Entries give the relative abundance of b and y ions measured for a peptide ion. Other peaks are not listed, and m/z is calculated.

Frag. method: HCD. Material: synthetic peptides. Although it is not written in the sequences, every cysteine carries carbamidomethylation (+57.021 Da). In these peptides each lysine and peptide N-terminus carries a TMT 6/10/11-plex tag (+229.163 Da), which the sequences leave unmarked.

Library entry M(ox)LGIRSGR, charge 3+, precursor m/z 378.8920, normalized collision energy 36
(160.090 4.0) = y3^2
(175.119 74.0) = y1
(232.140 26.0) = y2
(238.140 7.0) = y4^2
(294.682 12.0) = y5^2
(319.172 100.0) = y3
(323.193 63.0) = y6^2
(377.206 28.0) = b1
(379.735 74.0) = y7^2
(475.274 4.0) = y4
(480.779 3.0) = b7^2
(547.311 15.0) = b3
(588.358 2.0) = y5
(645.379 6.0) = y6

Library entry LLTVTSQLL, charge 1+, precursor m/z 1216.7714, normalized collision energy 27
(343.254 15.0) = b1
(456.338 24.0) = b2
(557.386 34.0) = b3
(561.324 1.0) = y5
(656.454 67.0) = b4
(757.502 53.0) = b5
(844.534 30.0) = b6
(874.524 2.0) = y8
(972.593 72.0) = b7
(1085.677 100.0) = b8

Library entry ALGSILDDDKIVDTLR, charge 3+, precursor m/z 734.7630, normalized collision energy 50
(175.119 100.0) = y1
(288.203 15.0) = y2
(301.207 77.0) = b1
(389.251 74.0) = y3
(414.291 24.0) = b2
(471.313 33.0) = b3
(504.278 8.0) = y4
(537.348 3.0) = y7^2
(558.345 59.0) = b4
(603.346 6.0) = y5
(671.429 16.0) = b5
(716.430 4.0) = y6
(784.513 4.0) = b6
(800.472 3.0) = b11^2
(899.540 8.0) = b7
(1014.567 6.0) = b8
(1129.594 6.0) = b9

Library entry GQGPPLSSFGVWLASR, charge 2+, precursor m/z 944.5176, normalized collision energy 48
(175.119 49.0) = y1
(262.151 11.0) = y2
(287.192 85.0) = b1
(333.188 10.0) = y3
(415.250 82.0) = b2
(446.272 9.0) = y4
(472.272 100.0) = b3
(569.324 22.0) = b4
(632.352 9.0) = y5
(731.420 3.0) = y6
(779.461 16.0) = b6
(788.441 9.0) = y7
(866.493 9.0) = b7
(935.510 12.0) = y8
(953.525 8.0) = b8
(1022.542 3.0) = y9
(1100.594 3.0) = b9
(1109.574 6.0) = y10
(1157.615 11.0) = b10
(1256.684 3.0) = b11
(1319.711 5.0) = y12

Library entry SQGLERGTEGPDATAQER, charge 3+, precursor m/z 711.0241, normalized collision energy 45
(175.119 100.0) = y1
(304.162 12.0) = y2
(317.202 23.0) = b1
(432.220 8.0) = y3
(444.215 4.0) = y8^2
(445.261 24.0) = b2
(450.759 8.0) = b6^2
(479.269 2.0) = b7^2
(502.282 61.0) = b3
(529.793 5.0) = b8^2
(594.315 19.0) = b9^2
(604.305 19.0) = y5
(615.366 38.0) = b4
(622.825 26.0) = b10^2
(671.352 4.0) = b11^2
(675.342 92.0) = y6
(694.332 5.0) = y13^2
(728.865 79.0) = b12^2
(744.409 32.0) = b5
(764.384 12.0) = b13^2
(790.369 16.0) = y7
(814.908 7.0) = b14^2
(815.395 6.0) = y15^2
(843.906 2.0) = y16^2
(850.426 3.0) = b15^2
(887.422 17.0) = y8
(914.455 1.0) = b16^2
(944.443 38.0) = y9
(978.977 2.0) = b17^2
(1073.486 9.0) = y10
(1174.533 5.0) = y11
(1231.555 14.0) = y12
(1456.723 3.0) = b12

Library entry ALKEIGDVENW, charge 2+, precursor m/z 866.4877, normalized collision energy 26
(205.097 3.0) = y1
(301.207 6.0) = b1
(319.140 10.0) = y2
(414.291 4.0) = b2
(448.183 2.0) = y3
(507.342 12.0) = b5^2
(535.852 5.0) = b6^2
(547.251 2.0) = y4
(593.366 92.0) = b7^2
(642.900 31.0) = b8^2
(707.421 68.0) = b9^2
(719.299 2.0) = y6
(764.443 100.0) = b10^2
(771.549 4.0) = b3
(832.384 2.0) = y7
(900.592 9.0) = b4
(961.426 1.0) = y8
(1013.676 11.0) = b5
(1070.697 3.0) = b6
(1185.724 12.0) = b7
(1284.793 9.0) = b8
(1318.684 5.0) = y9
(1413.835 15.0) = b9
(1431.768 3.0) = y10
(1527.878 2.0) = b10

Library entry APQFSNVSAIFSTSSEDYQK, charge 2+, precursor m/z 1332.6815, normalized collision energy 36
(301.207 80.0) = b1
(376.276 75.0) = y1
(504.334 29.0) = y2
(526.319 32.0) = b3
(667.398 100.0) = y3
(673.387 27.0) = b4
(760.419 27.0) = b5
(782.425 29.0) = y4
(874.462 41.0) = b6
(973.530 36.0) = b7
(998.499 32.0) = y6
(1060.562 32.0) = b8
(1085.531 28.0) = y7
(1131.600 32.0) = b9
(1244.684 35.0) = b10
(1273.611 47.0) = y9
(1420.679 64.0) = y10
(1533.763 24.0) = y11
(1691.833 34.0) = y13

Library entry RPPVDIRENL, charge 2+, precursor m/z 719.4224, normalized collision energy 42
(132.102 2.0) = y1
(246.145 2.0) = y2
(386.271 61.0) = b1
(397.740 25.0) = b5^2
(478.264 1.0) = y8^2
(483.324 1.0) = b2
(526.790 3.0) = y9^2
(531.289 46.0) = y4
(596.854 5.0) = b8^2
(644.373 100.0) = y5
(653.875 4.0) = b9^2
(679.445 2.0) = b4
(759.400 3.0) = y6
(794.472 60.0) = b5
(907.556 2.0) = b6
(955.521 4.0) = y8
(1052.573 35.0) = y9

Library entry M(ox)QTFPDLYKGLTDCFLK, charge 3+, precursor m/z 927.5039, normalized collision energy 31
(376.276 64.3) = y1
(489.360 14.3) = y2
(606.312 7.1) = b3
(753.380 21.4) = b4
(770.452 14.3) = y9^2
(796.459 64.3) = y4
(799.936 21.4) = b9^2
(828.447 14.3) = b10^2
(851.984 14.3) = y10^2
(884.989 21.4) = b11^2
(908.526 100.0) = y11^2
(911.486 14.3) = y5
(965.460 35.7) = b6
(993.026 50.0) = b13^2
(1012.534 21.4) = y6
(1014.566 64.3) = y13^2
(1088.100 21.4) = y14^2
(1125.618 7.1) = y7
(1138.624 21.4) = y15^2
(1182.639 28.6) = y8
(1202.653 28.6) = y16^2
(1203.118 28.6) = b16^2